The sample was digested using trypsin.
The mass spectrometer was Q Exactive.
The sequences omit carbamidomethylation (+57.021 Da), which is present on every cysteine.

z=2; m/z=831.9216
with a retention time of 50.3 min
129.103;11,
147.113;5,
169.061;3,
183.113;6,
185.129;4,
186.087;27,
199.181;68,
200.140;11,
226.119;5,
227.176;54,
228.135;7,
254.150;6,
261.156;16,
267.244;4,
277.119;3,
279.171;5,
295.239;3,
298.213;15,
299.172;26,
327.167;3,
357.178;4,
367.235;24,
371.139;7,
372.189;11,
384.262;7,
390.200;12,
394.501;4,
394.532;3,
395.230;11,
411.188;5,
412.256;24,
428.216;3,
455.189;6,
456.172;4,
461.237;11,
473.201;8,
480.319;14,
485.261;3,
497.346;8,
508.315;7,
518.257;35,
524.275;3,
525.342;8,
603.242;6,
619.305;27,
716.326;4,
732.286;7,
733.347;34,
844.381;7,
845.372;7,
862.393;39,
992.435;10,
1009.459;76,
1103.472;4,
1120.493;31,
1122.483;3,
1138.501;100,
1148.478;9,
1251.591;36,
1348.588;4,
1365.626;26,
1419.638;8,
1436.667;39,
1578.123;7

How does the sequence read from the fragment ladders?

A neutral mass of 1661.829 Da follows from the precursor at m/z 831.9216 with charge 2+.

Start at 19.018 (water plus a proton) and follow the y series from the C-terminus:
y1 147.113: +128.095 = K
y2 261.156: +114.043 = N
y3 390.200: +129.044 = E
y4 461.237: +71.037 = A
y5 518.257: +57.020 = G
y6 619.305: +101.048 = T
y7 733.347: +114.042 = N
y8 862.393: +129.046 = E
y9 1009.459: +147.066 = F
y10 1138.501: +129.042 = E
y11 1251.591: +113.090 = L/I
y12 1365.626: +114.035 = N
y13 1436.667: +71.041 = A
The whole peptide (MH+) lies 226.17 above the last y ion, matching perhaps L/I + L/I

The b-ion series, read from the N-terminus, with a start of 1.007 (one proton):
b2 227.176: +226.169 = perhaps L/I + L/I
b3 298.213: +71.037 = A
b4 412.256: +114.043 = N
b5 525.342: +113.086 = L/I

Partial sequence: [226.169]ANLEFENTGAENK. Read L as L or I.

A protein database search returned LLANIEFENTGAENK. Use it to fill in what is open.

The gap of 226.169 is LL, calculated 226.168.
Calculated mass 1661.826 Da; observed 1661.829 Da.

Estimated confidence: very strong, 99%
Interpreted peaks: 147.11 y1 | 261.16 y2 | 390.20 y3 | 461.24 y4 | 518.26 y5 | 619.31 y6 | 733.35 y7 | 862.39 y8 | 1009.46 y9 | 1138.50 y10 | 1251.59 y11 | 1365.63 y12 | 1436.67 y13 | 227.18 b2 | 298.21 b3 | 412.26 b4 | 525.34 b5 | 129.10 y1-H2O | 372.19 y3-H2O | 716.33 y7-NH3 | 844.38 y8-H2O | 845.37 y8-NH3 | 992.44 y9-NH3 | 1120.49 y10-H2O | 1419.64 y13-NH3 | 395.23 b4-NH3 | 508.32 b5-NH3 | 199.18 a2 | 384.26 a4 | 497.35 a5 | 185.13 internal-LA | 186.09 internal-AN | 200.14 internal-NI-CO | 228.14 internal-NI | 277.12 internal-EF | 299.17 internal-LAN | 357.18 internal-NIE | 428.22 internal-ANIE